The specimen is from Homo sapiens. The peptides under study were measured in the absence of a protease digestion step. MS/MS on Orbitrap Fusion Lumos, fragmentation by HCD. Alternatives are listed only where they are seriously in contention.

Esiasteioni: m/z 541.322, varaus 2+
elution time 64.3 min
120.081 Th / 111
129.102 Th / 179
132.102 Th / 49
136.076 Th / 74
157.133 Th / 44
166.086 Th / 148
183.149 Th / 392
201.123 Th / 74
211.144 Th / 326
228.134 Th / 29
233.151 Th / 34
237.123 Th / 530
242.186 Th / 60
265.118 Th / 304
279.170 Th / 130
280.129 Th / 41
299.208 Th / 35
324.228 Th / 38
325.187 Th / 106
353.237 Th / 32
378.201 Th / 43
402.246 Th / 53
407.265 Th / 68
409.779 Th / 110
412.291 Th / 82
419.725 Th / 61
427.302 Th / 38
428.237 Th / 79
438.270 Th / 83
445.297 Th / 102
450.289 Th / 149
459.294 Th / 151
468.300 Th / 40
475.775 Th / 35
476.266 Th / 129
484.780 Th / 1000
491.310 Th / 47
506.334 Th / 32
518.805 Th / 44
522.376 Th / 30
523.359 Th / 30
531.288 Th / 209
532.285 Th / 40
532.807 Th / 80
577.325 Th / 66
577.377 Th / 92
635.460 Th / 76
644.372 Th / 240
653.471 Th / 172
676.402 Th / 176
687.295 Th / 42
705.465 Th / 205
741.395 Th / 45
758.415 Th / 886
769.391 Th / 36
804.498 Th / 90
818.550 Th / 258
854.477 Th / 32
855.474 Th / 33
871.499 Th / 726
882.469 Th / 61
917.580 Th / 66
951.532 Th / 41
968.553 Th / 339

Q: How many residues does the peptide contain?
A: The peptide is 9 residues long.

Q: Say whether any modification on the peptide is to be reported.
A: No modification to report.

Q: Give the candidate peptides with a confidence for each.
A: LPLNIERNI 99%

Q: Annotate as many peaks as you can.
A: {"y(1)": 132.102, "a(2)": 183.149, "b(2)": 211.144, "y(2)-18": 228.134, "b(3)": 324.228, "PLN internal": 325.187, "y(3)": 402.246, "b(4)": 438.270, "b(8)^2": 475.775, "y(8)-17^2": 476.266, "y(8)^2": 484.780, "y(4)": 531.288, "precursor-17^2": 532.807, "y(5)": 644.372, "y(6)-17": 741.395, "y(6)": 758.415, "y(7)-17": 854.477, "y(7)-17 isotope": 855.474, "y(7)": 871.499, "y(8)-17": 951.532, "y(8)": 968.553}
Another precursor seems to contribute: TYLKAVKLF, charge 2, m/z 541.83; its peaks: y(1) 166.086, b(2) 265.118, y(2) 279.170, b(3) 378.201, y(3) 407.265, y(4) 506.334, b(6) 676.402, y(6) 705.465, b(7) 804.498, y(7) 818.550, b(8) 917.580